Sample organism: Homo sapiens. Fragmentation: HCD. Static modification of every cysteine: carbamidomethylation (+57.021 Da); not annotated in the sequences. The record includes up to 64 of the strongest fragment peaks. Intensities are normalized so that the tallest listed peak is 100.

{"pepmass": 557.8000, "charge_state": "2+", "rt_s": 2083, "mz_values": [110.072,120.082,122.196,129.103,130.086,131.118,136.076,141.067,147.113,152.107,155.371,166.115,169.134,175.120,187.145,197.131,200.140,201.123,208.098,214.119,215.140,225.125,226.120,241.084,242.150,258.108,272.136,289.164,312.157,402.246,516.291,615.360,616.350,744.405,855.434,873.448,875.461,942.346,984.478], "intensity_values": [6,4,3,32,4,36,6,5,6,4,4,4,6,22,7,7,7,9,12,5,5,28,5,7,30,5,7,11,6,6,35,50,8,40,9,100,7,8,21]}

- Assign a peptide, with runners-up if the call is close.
  LQEEVNINR
Assignment confidence: confident, 99%

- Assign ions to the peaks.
  175.120 = y1, 289.164 = y2, 402.246 = y3, 516.291 = y4, 615.360 = y5, 744.405 = y6, 873.448 = y7, 242.150 = b2, 272.136 = y2-NH3, 855.434 = y7-H2O, 984.478 = y8-NH3, 225.125 = b2-NH3, 214.119 = internal-VN, 258.108 = internal-QE

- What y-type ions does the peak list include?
  y1, y2, y3, y4, y5, y6 and y7.

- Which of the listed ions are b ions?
  b2.

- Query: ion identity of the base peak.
  The annotation at m/z 873.448 is y7, which stands for the last 7 residues (EEVNINR), charge 1+.

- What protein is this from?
  Septin-9 (SEPTIN9, Q9UHD8), residues 391 to 399.